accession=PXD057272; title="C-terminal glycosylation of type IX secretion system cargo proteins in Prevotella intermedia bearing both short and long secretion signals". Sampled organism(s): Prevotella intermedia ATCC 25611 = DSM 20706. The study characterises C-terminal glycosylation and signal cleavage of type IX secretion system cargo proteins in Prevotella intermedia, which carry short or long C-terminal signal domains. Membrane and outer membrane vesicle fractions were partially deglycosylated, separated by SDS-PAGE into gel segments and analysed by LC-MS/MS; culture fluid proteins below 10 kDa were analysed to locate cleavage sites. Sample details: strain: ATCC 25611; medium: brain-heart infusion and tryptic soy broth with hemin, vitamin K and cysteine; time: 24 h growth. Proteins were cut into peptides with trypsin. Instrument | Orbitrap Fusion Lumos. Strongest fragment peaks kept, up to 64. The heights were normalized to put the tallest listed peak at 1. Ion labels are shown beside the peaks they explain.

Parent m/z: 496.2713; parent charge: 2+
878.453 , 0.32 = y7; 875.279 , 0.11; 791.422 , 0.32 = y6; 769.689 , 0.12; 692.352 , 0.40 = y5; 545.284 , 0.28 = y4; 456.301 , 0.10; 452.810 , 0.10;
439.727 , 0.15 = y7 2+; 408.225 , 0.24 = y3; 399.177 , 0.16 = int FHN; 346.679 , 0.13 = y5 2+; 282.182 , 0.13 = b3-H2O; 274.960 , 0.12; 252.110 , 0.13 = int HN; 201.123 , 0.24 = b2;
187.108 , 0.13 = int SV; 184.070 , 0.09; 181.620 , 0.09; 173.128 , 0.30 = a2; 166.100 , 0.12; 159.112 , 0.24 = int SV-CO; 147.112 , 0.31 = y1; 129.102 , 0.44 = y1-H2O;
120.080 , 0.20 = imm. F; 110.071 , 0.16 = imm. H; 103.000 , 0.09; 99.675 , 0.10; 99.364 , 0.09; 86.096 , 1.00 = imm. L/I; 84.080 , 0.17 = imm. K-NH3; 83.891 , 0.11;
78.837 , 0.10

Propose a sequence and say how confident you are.
- LSVFHNFK [0.99]

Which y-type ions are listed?
y1, y3, y4, y5, y6 and y7.

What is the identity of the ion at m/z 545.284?
m/z 545.284, ion y4, the last 4 residues (HNFK), charge 1+.

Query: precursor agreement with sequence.
The theoretical m/z is 496.2716, which gives an error of -0.7 ppm.